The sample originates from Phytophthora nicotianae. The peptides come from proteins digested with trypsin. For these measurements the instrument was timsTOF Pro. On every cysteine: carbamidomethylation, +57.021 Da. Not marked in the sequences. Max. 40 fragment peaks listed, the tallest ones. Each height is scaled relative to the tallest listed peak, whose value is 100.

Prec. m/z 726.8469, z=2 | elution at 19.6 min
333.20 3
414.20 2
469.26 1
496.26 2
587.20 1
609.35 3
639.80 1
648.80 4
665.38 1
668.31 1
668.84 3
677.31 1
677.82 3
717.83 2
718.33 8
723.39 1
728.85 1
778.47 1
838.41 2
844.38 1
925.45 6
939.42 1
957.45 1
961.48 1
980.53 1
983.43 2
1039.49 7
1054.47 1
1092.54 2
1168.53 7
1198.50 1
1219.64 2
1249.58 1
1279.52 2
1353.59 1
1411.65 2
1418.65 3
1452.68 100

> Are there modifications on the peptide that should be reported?
No, none to report.

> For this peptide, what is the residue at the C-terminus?
That is lysine (K).

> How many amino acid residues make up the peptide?
It contains 12 residues.

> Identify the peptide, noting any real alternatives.
VGQENSDNLYWK
Est. probability: 0.99

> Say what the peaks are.
333.20  y2
496.26  y3
609.35  y4
723.39  y5
838.41  y6
925.45  y7
1039.49  y8
1168.53  y9
648.80  y10^2
1353.59  y11
677.31  y11^2
414.20  b4
957.45  b9
639.80  y10-18^2
668.31  y11-18^2
939.42  b9-18
717.83  parent-18^2
718.33  parent-17^2
1452.68  parent